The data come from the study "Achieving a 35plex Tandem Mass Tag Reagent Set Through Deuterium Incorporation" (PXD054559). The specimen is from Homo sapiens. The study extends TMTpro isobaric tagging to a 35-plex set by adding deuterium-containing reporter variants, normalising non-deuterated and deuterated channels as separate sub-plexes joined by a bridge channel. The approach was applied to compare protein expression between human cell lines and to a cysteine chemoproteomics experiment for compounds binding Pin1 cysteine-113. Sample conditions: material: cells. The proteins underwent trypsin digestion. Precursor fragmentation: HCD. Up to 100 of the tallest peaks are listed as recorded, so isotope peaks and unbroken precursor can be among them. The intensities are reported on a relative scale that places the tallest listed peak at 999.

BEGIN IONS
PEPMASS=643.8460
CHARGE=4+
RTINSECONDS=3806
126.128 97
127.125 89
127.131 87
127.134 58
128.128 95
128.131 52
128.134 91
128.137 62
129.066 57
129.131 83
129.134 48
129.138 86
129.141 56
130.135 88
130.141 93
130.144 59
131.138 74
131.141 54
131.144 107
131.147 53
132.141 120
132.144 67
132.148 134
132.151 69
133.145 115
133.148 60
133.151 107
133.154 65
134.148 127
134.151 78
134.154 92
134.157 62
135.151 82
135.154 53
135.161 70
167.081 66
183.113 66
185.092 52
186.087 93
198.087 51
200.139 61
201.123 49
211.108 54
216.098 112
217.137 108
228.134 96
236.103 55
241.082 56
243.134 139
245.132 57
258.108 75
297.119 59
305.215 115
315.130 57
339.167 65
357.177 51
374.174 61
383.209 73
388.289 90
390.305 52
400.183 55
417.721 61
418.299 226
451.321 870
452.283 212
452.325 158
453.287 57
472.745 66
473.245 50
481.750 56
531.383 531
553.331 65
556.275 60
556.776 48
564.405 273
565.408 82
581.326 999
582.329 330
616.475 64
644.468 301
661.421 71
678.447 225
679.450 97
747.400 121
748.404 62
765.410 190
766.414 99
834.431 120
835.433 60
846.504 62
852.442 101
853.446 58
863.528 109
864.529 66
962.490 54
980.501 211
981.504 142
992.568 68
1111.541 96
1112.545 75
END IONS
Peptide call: [TMTpro]-FEPSSQMIEVQEGQNLK[TMTpro] [99%]
Chemical formula: C100[13C]14H184N24[15N]4O36S | Monoisotopic mass: 2571.3500 Da | Matched intensity: 83% | Backbone bonds with an ion: 11 of 16 | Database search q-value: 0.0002 | Observed mass: 2571.355 Da | Stretches of unproven order: P3-S4, I8-Q11, G13-Q14
Interpreted peaks: 126.128 is reporter, 127.125 is reporter, 127.131 is reporter, 127.134 is reporter, 128.128 is reporter, 128.131 is reporter, 128.134 is reporter, 128.137 is reporter, 129.131 is reporter, 129.134 is reporter, 129.138 is reporter, 129.141 is reporter, 130.135 is reporter, 130.141 is reporter, 130.144 is reporter, 131.138 is reporter, 131.141 is reporter, 131.144 is reporter, 131.147 is reporter, 132.141 is reporter, 132.144 is reporter, 132.148 is reporter, 132.151 is reporter, 133.145 is reporter, 133.148 is reporter, 133.151 is reporter, 133.154 is reporter, 134.148 is reporter, 134.151 is reporter, 134.154 is reporter, 134.157 is reporter, 135.151 is reporter, 135.154 is reporter, 135.161 is reporter, 167.081 is PS-H2O internal, 185.092 is PS internal, 186.087 is GQ internal, 198.087 is SQ-H2O internal, 200.139 is VQ-CO internal, 216.098 is SQ internal, 217.137 is MI-CO internal, 228.134 is VQ internal, 243.134 is IE internal, 245.132 is MI internal, 258.108 is QE internal, 297.119 is QEG-H2O internal, 305.215 is intact tag, 315.130 is QEG internal, 339.167 is EVQ-H2O internal, 357.177 is EVQ internal, 374.174 is MIE internal, 400.183 is PSSQ internal, 451.321 is y1, 452.283 is b1, 452.325 is y1 iso1, 453.287 is b1 iso1, 473.245 is MIEV internal, 553.331 is a2, 564.405 is y2, 565.408 is y2 iso1, 581.326 is b2, 582.329 is b2 iso1, 661.421 is y3-NH3, 678.447 is y3, 679.450 is y3 iso1, 747.400 is b4-H2O, 748.404 is b4-H2O iso1, 765.410 is b4, 766.414 is b4 iso1, 834.431 is b5-H2O, 835.433 is b5-H2O iso1, 846.504 is y5-NH3, 852.442 is b5, 853.446 is b5 iso1, 863.528 is y5, 864.529 is y5 iso1, 962.490 is b6-H2O, 980.501 is b6, 981.504 is b6 iso1, 992.568 is y6, 1111.541 is b7, 1112.545 is b7 iso1